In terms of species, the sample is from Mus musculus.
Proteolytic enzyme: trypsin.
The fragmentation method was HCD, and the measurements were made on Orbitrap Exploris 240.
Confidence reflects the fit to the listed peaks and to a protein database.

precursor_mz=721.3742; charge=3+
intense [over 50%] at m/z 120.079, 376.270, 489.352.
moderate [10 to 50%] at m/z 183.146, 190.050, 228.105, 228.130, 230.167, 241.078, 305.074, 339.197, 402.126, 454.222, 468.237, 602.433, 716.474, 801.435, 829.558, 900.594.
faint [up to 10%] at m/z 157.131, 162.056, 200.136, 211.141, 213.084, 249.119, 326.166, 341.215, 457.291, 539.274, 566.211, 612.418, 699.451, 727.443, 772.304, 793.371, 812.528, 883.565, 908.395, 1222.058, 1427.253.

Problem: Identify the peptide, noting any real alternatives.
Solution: [+42.0106]-M[+15.9949]DPLQEANGTFALNLLK[+229.1629]
How sure: confident, 99%

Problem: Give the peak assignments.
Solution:
489.352: y2
376.270: y1
120.079: imm(F)
190.050: b1
716.474: y4
602.433: y3
339.197: int PLQ
305.074: b2
402.126: b3
183.146: int PL-CO
230.167: cleaved tag
829.558: y5
454.222: int DPLQ
468.237: int PLQE
900.594: y6
241.078: b2-CH4SO
228.130: int LN
699.451: y4-NH3
249.119: int TF
200.136: int LN-CO
326.166: int DPL
162.056: a1
812.528: y5-NH3
211.141: int PL
772.304: b6
213.084: int DP
883.565: y6-NH3
341.215: int LNL
539.274: int PLQEA

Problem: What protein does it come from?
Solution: Serpin B6 (Serpinb6, Q60854), residues 1 to 17; number of other genes with the same peptide: 1.

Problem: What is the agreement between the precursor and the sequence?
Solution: Theory gives m/z 721.3837; the error is then -13.1 ppm.